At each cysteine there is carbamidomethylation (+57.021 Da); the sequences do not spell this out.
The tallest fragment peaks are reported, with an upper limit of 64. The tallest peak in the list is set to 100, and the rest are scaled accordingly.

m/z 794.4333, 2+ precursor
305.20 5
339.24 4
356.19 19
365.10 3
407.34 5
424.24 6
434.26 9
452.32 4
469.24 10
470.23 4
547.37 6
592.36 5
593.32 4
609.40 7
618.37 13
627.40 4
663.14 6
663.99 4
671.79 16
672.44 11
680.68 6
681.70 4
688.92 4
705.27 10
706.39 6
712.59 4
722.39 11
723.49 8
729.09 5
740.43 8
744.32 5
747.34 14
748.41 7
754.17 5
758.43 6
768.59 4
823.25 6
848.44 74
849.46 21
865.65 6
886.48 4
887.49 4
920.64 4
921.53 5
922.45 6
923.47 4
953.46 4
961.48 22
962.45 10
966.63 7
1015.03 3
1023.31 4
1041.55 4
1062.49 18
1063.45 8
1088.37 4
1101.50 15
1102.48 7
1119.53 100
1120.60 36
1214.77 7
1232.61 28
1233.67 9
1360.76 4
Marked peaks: [(305.20, "y3"), (434.26, "y4"), (547.37, "y5"), (618.37, "y6"), (747.34, "y7"), (848.44, "y8"), (961.48, "y9"), (1062.49, "y10"), (1119.53, "y11"), (1232.61, "y12"), (1360.76, "y13"), (356.19, "b3"), (469.24, "b4"), (627.40, "b6"), (740.43, "b7"), (1041.55, "b10"), (1101.50, "y11-H2O"), (671.79, "y13-H2O++"), (339.24, "b3-NH3"), (452.32, "b4-NH3"), (609.40, "b6-H2O"), (722.39, "b7-H2O"), (953.46, "b9-NH3"), (470.23, "b4 isotope"), (748.41, "y7 isotope"), (849.46, "y8 isotope"), (962.45, "y9 isotope"), (1063.45, "y10 isotope"), (1120.60, "y11 isotope"), (1233.67, "y12 isotope")]
Potential peptides:
* INQIGTITEAIEASK - 99%
Chemical formula: C68H118N18O25
Explained intensity: 73%
Bond coverage: 11 of 14
Source protein: phosphopyruvate hydratase (TCDM_04067, V5BRU1)
Organism: Trypanosoma cruzi

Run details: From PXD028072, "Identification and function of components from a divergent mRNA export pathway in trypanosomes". Organism: Trypanosoma cruzi Dm28c. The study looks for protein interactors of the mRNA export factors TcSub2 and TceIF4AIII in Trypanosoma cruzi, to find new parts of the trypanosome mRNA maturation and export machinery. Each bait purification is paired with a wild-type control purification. Conditions of this sample: strain: Dm28c; treatment: pull-down bait TcSub2. Digestion enzyme: trypsin. The data come from LTQ Orbitrap XL ETD. The fragment scans are low resolution (about ±0.5 m/z).